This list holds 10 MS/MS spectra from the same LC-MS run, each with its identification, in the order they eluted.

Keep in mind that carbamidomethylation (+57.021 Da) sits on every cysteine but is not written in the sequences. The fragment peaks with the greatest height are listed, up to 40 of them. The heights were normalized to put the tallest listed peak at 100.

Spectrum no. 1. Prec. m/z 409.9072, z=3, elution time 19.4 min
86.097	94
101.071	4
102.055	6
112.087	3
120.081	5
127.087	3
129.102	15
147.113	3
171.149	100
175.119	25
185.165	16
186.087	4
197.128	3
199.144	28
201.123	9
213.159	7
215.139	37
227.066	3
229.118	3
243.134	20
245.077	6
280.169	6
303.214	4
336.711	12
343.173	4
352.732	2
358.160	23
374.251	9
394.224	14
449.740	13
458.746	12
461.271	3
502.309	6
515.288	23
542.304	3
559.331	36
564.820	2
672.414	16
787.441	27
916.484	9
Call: VVLEDLGQAKR
Posterior probability: 99%
Could also be: nothing close
Identified fragments: 86.097 -> immonium L/I, 101.071 -> immonium Q, 102.055 -> immonium E, 112.087 -> immonium R-NH3, 171.149 -> a2, 175.119 -> y1, 185.165 -> internal-VL-CO, 186.087 -> internal-GQ, 199.144 -> b2, 201.123 -> internal-DL-CO, 213.159 -> internal-VL, 215.139 -> internal-LE-CO, 227.066 -> internal-ED-H2O, 229.118 -> internal-DL, 243.134 -> internal-LE, 245.077 -> internal-ED, 280.169 -> y5 2+, 303.214 -> y2, 336.711 -> y6 2+, 358.160 -> internal-LED, 374.251 -> y3, 394.224 -> y7 2+, 449.740 -> y8-H2O 2+, 458.746 -> y8 2+, 502.309 -> y4, 515.288 -> y9 2+, 542.304 -> y5-NH3, 559.331 -> y5, 564.820 -> y10 2+, 672.414 -> y6, 787.441 -> y7, 916.484 -> y8

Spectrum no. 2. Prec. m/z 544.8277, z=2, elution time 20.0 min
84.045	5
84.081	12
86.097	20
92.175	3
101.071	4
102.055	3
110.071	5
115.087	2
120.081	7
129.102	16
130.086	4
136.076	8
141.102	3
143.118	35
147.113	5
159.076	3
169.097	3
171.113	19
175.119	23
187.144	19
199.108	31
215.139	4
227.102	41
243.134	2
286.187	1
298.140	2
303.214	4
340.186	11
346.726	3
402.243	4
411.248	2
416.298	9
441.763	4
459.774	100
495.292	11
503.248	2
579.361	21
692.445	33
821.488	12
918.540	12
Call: VAPELYLKR
Posterior probability: 99%
Could also be: nothing close
Identified fragments: 84.045 -> immonium E-H2O, 84.081 -> immonium K-NH3, 86.097 -> immonium L/I, 102.055 -> immonium E, 136.076 -> immonium Y, 141.102 -> internal-AP-CO, 143.118 -> a2, 169.097 -> internal-AP, 171.113 -> b2, 175.119 -> y1, 199.108 -> internal-PE-CO, 215.139 -> internal-EL-CO, 227.102 -> internal-PE, 243.134 -> internal-EL, 286.187 -> y2-NH3, 298.140 -> internal-APE, 303.214 -> y2, 340.186 -> internal-PEL, 346.726 -> y5 2+, 402.243 -> y6-H2O 2+, 411.248 -> y6 2+, 416.298 -> y3, 459.774 -> y7 2+, 495.292 -> y8 2+, 503.248 -> internal-PELY, 579.361 -> y4, 692.445 -> y5, 821.488 -> y6, 918.540 -> y7

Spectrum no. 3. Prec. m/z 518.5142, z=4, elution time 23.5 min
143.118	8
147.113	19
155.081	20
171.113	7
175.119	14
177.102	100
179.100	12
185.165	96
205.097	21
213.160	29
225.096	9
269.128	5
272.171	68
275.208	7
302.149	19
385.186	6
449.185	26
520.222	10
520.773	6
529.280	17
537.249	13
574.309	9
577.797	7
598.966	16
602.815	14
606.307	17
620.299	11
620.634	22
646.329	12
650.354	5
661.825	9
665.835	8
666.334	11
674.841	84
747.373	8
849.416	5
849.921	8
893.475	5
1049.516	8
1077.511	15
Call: VIPGFM[Oxidation]AQGGGFDKDM[Oxidation]LKK
Posterior probability: 90%
Could also be: nothing close
Identified fragments: 147.113 -> y1, 185.165 -> a2, 213.160 -> b2, 275.208 -> y2, 302.149 -> internal-PGF, 449.185 -> internal-PGFM[Oxidation], 520.222 -> internal-PGFM[Oxidation]A, 520.773 -> y8 2+, 574.309 -> y11-CH4SO 2+, 577.797 -> y10 2+, 606.307 -> y11 2+, 620.299 -> y17 3+, 620.634 -> y17 3+ 13C, 650.354 -> y5, 661.825 -> y12-NH3 2+, 893.475 -> y7

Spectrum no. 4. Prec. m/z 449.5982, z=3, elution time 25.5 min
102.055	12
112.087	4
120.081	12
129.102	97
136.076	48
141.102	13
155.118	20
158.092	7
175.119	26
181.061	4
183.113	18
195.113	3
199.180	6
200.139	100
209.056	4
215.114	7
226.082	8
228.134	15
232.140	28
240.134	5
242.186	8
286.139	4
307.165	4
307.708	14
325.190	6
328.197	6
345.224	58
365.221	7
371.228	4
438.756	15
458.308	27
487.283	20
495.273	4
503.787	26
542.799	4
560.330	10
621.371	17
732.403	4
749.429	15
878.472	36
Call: NIIKEQYLLGR
Posterior probability: 99%
Could also be: nothing close
Identified fragments: 102.055 -> immonium E, 112.087 -> immonium R-NH3, 136.076 -> immonium Y, 158.092 -> y1-NH3, 175.119 -> y1, 200.139 -> a2, 215.114 -> y2-NH3, 228.134 -> b2, 232.140 -> y2, 242.186 -> internal-IK, 328.197 -> y3-NH3, 345.224 -> y3, 371.228 -> internal-IKE, 458.308 -> y4, 495.273 -> y8-NH3 2+, 503.787 -> y8 2+, 560.330 -> y9 2+, 621.371 -> y5, 732.403 -> y6-NH3, 749.429 -> y6, 878.472 -> y7

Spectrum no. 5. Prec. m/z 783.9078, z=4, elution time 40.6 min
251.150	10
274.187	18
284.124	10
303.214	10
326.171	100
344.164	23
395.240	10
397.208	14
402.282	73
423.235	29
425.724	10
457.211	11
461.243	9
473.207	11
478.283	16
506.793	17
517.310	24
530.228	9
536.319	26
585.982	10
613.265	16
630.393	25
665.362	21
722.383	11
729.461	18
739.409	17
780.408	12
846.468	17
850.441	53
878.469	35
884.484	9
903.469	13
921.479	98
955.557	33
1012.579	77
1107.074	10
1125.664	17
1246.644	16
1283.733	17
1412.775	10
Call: ATLHIEGQAPIDMPVM[Oxidation]EGTIGPEVIDVRK
Posterior probability: 99%
Could also be: nothing close
Identified fragments: 251.150 -> internal-LH, 284.124 -> internal-GPE, 303.214 -> y2, 326.171 -> internal-PID, 344.164 -> internal-PVM[Oxidation], 395.240 -> a4, 397.208 -> internal-APID, 402.282 -> y3, 423.235 -> b4, 425.724 -> b8 2+, 457.211 -> internal-PIDM, 461.243 -> b9 2+, 473.207 -> internal-PVM[Oxidation]E, 478.283 -> y8 2+, 506.793 -> y9 2+, 517.310 -> y4, 530.228 -> internal-PVM[Oxidation]EG, 536.319 -> b5, 585.982 -> y16 3+, 630.393 -> y5, 665.362 -> b6, 722.383 -> b7, 729.461 -> y6, 780.408 -> y14 2+, 846.468 -> y16-CH4SO 2+, 850.441 -> b8, 878.469 -> y16 2+, 903.469 -> b9-H2O, 921.479 -> b9, 955.557 -> y8, 1012.579 -> y9, 1125.664 -> y10, 1246.644 -> b12, 1283.733 -> y12, 1412.775 -> y13

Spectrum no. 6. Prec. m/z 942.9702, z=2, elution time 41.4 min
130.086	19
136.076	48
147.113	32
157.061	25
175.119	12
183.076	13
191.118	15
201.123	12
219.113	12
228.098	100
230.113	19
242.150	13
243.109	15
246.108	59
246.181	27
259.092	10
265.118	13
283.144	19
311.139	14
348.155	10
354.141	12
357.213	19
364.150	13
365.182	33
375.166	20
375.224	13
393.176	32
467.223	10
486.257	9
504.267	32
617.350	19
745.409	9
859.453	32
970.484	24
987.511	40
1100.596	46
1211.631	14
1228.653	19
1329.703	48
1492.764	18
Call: SSAFYTQIQNQIEEVK
Posterior probability: 99%
Could also be: nothing close
Identified fragments: 130.086 -> y1-NH3, 136.076 -> immonium Y, 147.113 -> y1, 157.061 -> b2-H2O, 191.118 -> internal-AF-CO, 219.113 -> internal-AF, 228.098 -> b3-H2O, 230.113 -> internal-TQ, 242.150 -> internal-QI, 243.109 -> internal-QN, 246.108 -> b3, 246.181 -> y2, 259.092 -> internal-EE, 265.118 -> internal-YT, 283.144 -> internal-FY-CO, 311.139 -> internal-FY, 357.213 -> y3-H2O, 365.182 -> a4, 375.166 -> b4-H2O, 375.224 -> y3, 393.176 -> b4, 486.257 -> y4-H2O, 504.267 -> y4, 617.350 -> y5, 745.409 -> y6, 859.453 -> y7, 970.484 -> y8-NH3, 987.511 -> y8, 1100.596 -> y9, 1211.631 -> y10-NH3, 1228.653 -> y10, 1329.703 -> y11, 1492.764 -> y12

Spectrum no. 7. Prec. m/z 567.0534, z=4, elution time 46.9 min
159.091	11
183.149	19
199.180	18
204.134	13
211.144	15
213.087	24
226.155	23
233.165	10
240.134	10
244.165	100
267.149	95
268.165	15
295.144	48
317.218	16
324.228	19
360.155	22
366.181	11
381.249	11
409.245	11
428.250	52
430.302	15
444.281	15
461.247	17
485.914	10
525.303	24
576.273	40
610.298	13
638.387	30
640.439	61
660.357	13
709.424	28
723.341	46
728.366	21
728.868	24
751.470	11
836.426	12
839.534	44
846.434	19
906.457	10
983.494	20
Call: KEIGPIATPDFLHWTDSLPK
Posterior probability: 99%
Could also be: nothing close
Identified fragments: 159.091 -> immonium W, 226.155 -> y2-H2O, 240.134 -> b2-H2O, 244.165 -> y2, 268.165 -> internal-IGP, 360.155 -> internal-PDF, 381.249 -> internal-IGPI, 428.250 -> b4, 444.281 -> y4, 485.914 -> y12 3+, 525.303 -> b5, 610.298 -> internal-PDFLH, 638.387 -> b6, 660.357 -> y6, 709.424 -> b7, 728.366 -> y12 2+, 728.868 -> y12 2+ 13C, 846.434 -> y7, 983.494 -> y8

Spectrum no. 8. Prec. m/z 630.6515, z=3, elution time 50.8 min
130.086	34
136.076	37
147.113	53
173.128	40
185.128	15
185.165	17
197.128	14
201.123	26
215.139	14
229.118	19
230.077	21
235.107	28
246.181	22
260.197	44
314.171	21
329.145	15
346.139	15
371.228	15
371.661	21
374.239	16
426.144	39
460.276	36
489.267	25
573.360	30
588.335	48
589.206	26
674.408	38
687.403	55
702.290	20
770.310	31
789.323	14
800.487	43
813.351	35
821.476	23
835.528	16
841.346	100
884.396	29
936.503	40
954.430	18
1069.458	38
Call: DDGRYYAIDFTLAEIK
Posterior probability: 90%
Could also be: nothing close
Identified fragments: 130.086 -> y1-NH3, 136.076 -> immonium Y, 147.113 -> y1, 185.128 -> internal-AI, 197.128 -> internal-TL-H2O, 201.123 -> internal-ID-CO, 215.139 -> internal-TL, 229.118 -> internal-ID, 235.107 -> internal-YA, 260.197 -> y2, 314.171 -> internal-LAE, 371.228 -> y3-H2O, 460.276 -> y4, 573.360 -> y5, 674.408 -> y6, 770.310 -> b6, 813.351 -> a7, 821.476 -> y7, 841.346 -> b7, 936.503 -> y8, 954.430 -> b8, 1069.458 -> b9

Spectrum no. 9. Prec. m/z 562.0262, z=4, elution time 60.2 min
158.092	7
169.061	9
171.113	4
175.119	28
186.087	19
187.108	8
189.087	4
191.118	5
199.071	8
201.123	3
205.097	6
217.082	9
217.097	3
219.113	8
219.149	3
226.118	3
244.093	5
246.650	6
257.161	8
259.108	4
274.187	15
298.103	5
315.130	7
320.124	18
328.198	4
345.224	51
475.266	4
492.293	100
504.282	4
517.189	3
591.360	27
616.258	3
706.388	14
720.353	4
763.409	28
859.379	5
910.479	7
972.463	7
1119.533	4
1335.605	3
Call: ANESDVKDLFSEFGDVFAVR
Posterior probability: 99%
Could also be: nothing close
Identified fragments: 158.092 -> a2, 169.061 -> b2-NH3, 171.113 -> internal-AV, 175.119 -> y1, 186.087 -> b2, 189.087 -> internal-ES-CO, 191.118 -> internal-FA-CO, 199.071 -> internal-ES-H2O, 205.097 -> internal-FG, 217.082 -> internal-ES, 219.113 -> internal-FA, 244.093 -> internal-NE, 246.650 -> y4 2+, 257.161 -> y2-NH3, 274.187 -> y2, 298.103 -> b3-NH3, 315.130 -> b3, 320.124 -> internal-FGD, 328.198 -> y3-NH3, 345.224 -> y3, 475.266 -> y4-NH3, 492.293 -> y4, 504.282 -> internal-KDLF, 517.189 -> b5, 591.360 -> y5, 616.258 -> b6, 706.388 -> y6, 763.409 -> y7, 859.379 -> b8, 910.479 -> y8, 972.463 -> b9, 1119.533 -> b10, 1335.605 -> b12

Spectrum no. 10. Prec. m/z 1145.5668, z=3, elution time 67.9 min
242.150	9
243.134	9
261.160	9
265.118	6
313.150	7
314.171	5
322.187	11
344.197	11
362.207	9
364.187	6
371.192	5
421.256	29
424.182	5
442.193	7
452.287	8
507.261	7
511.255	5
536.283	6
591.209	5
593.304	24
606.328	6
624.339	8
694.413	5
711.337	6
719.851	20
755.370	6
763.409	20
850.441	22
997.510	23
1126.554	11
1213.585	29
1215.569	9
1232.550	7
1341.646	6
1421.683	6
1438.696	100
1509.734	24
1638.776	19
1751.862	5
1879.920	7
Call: LFTYVSETGSM[Oxidation]PILGAIEAPQSEFSGLGDVFR
Posterior probability: 99%
Could also be: nothing close
Identified fragments: 242.150 -> internal-LGA, 243.134 -> internal-IE, 261.160 -> b2, 265.118 -> internal-TY, 313.150 -> internal-PQS, 314.171 -> internal-AIE, 322.187 -> y2, 344.197 -> b3-H2O, 362.207 -> b3, 364.187 -> internal-TYV, 371.192 -> internal-GAIE, 421.256 -> y3, 442.193 -> internal-PQSE, 452.287 -> internal-PILGA, 507.261 -> b4-H2O, 511.255 -> internal-FTYV, 536.283 -> y4, 593.304 -> y5, 606.328 -> b5-H2O, 624.339 -> b5, 711.337 -> y13-NH3 2+, 719.851 -> y13 2+, 755.370 -> y14 2+, 763.409 -> y7, 850.441 -> y8, 997.510 -> y9, 1126.554 -> y10, 1213.585 -> y11, 1232.550 -> b11, 1341.646 -> y12, 1438.696 -> y13, 1509.734 -> y14, 1638.776 -> y15, 1751.862 -> y16, 1879.920 -> y18

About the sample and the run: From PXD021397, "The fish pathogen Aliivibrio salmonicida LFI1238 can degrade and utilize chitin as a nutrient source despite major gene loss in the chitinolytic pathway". Sample origin: Aliivibrio salmonicida LFI1238. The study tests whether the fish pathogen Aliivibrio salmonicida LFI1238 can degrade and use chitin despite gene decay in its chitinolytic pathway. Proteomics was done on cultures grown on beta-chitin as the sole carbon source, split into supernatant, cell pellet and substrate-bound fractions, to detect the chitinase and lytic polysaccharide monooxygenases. Conditions of this sample: strain: LFI1238; medium: minimal medium with 1% beta-chitin as sole carbon source; time: mid-exponential phase. Enzyme used for proteolysis: trypsin. Peptides were fragmented with HCD and the spectra were recorded on Q Exactive.